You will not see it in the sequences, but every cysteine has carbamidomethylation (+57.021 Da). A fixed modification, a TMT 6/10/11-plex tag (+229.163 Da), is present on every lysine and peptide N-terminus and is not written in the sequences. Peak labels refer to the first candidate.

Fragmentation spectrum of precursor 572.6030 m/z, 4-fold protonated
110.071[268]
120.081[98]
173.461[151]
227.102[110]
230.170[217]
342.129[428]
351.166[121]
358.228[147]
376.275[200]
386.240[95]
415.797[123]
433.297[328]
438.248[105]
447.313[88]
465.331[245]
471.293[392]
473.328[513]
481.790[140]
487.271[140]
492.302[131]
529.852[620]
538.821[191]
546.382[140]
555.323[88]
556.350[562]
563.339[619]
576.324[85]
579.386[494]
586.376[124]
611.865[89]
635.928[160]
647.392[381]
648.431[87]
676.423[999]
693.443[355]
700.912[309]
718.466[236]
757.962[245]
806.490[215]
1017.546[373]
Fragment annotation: 376.275: y(1) +K; 473.328: y(2) +P; 415.797: y(3)^2 +K; 465.331: y(4)^2 +V; 529.852: y(5)^2 +E; 579.386: y(6)^2 +V; 635.928: y(7)^2 +L; 693.443: y(8)^2 +D; 757.962: y(9)^2 +E; 806.490: y(10)^2 +P; 492.302: b(2) +VY; 563.339: b(3) +A; 676.423: b(4) +L; 1017.546: b(7) +PED; 648.431: a(4); 227.102: internal PE; 342.129: internal PED; 586.376: internal EVK; 230.170: tag ion
Best match: VYALPEDLVEVKPK (0.99)
Modifications: only the fixed ones | Formula: C99[13C]12H182N19[15N]3O28 | Explained intensity: 60% | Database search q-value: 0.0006

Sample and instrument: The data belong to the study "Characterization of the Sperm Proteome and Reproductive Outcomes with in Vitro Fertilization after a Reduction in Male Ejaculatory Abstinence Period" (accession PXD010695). Species sampled: Homo sapiens. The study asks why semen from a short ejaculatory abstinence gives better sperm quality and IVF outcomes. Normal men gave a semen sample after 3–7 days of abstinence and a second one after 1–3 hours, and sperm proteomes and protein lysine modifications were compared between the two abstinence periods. Sample details: material: sperm from semen; clinical group: normal. Enzyme: trypsin. The peptide ions were fragmented by HCD; the mass spectrometer was Orbitrap Fusion.